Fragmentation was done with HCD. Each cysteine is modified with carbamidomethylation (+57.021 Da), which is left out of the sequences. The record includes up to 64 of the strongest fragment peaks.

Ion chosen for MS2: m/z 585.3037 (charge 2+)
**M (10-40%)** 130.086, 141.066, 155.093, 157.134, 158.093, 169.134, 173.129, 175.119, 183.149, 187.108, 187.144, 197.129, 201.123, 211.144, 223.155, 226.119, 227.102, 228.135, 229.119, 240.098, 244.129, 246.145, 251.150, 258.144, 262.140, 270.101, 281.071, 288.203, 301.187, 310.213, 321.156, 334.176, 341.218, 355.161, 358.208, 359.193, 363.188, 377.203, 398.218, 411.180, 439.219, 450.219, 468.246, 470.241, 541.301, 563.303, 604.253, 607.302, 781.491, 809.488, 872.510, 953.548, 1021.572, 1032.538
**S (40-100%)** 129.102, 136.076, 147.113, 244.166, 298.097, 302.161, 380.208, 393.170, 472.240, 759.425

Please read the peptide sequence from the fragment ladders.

The precursor at m/z 585.3037 with charge 2+ has a neutral mass of 1168.593 Da.

The y series goes from the C-terminus, and its starting value is water plus a proton (19.018):
y1 147.113: +128.095 = K
y2 262.140: +115.027 = D
y3 363.188: +101.048 = T
y4 450.219: +87.031 = S
y5 563.303: +113.084 = L/I
y7 759.425: +196.122 = a gap that fits P + V (order open)
y8 872.510: +113.085 = L/I
y9 1032.538: +160.028 = C(+57.02)
The gap from the last y ion to the whole peptide (MH+) is 137.06, which corresponds to H

From a start of one proton (1.007), the b ions read from the N-terminal end:
b2 298.097: +297.090 = a gap that fits C(+57.02) + H (order open)
b3 411.180: +113.083 = L/I
b5 607.302: +196.122 = a gap that fits P + V (order open)

Partial sequence: HCL<gap 196.122>LSTDK. Any L could be I.

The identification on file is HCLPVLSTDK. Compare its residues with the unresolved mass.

196.122 = PV (calculated 196.121)
Its calculated mass is 1168.591 Da, and the precursor gives 1168.593.

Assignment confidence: 99%
Peaks accounted for:
y_1-H2O: 129.102
y_1-NH3: 130.086
y_1: 147.113
y_2-H2O: 244.129
y_2: 262.140
a_2: 270.101
b_2: 298.097
int(LPV): 310.213
y_3: 363.188
b_3-H2O: 393.170
b_3: 411.180
y_4: 450.219
int(CLPV): 470.241
y_5: 563.303
b_5: 607.302
y_7: 759.425
y_8: 872.510
y_9: 1032.538